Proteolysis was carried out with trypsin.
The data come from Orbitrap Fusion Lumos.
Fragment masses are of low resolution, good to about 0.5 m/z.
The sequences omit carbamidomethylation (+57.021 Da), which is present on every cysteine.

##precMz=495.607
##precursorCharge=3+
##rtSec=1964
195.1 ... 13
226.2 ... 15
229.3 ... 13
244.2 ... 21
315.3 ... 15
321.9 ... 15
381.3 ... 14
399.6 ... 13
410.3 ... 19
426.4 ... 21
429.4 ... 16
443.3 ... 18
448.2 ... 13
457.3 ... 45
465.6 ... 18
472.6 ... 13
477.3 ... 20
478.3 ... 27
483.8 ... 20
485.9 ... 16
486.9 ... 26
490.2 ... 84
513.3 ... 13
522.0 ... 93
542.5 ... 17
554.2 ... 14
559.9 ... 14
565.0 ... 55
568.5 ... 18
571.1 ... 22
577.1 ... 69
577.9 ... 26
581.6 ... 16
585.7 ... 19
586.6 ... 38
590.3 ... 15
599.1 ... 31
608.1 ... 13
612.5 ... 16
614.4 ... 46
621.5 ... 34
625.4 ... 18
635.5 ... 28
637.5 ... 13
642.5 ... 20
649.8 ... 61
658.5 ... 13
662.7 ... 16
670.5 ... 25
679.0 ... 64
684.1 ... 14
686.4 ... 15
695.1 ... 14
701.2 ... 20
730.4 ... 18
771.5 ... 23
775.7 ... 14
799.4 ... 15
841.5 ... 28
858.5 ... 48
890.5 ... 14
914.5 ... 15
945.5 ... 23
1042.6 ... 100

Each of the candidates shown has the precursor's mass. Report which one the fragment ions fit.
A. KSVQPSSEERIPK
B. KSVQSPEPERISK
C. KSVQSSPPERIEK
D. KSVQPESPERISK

Option: A; peptide: KSVQPSSEERIPK. Matches among the b and y ions: 18 for A, 10 for B, 10 for C and 8 for D.

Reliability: 99%
Identified fragments: 226.2 = y2-H2O; 244.2 = y2; 315.3 = b3; 321.9 = y5^2+; 443.3 = b4; 486.9 = b9^2+; 513.3 = y4; 522.0 = y9^2+; 565.0 = b10^2+; 612.5 = b11-H2O^2+; 621.5 = b11^2+; 625.4 = y5-NH3; 635.5 = y11^2+; 642.5 = y5; 679.0 = y12^2+; 771.5 = y6; 841.5 = y7-NH3; 858.5 = y7; 945.5 = y8; 1042.6 = y9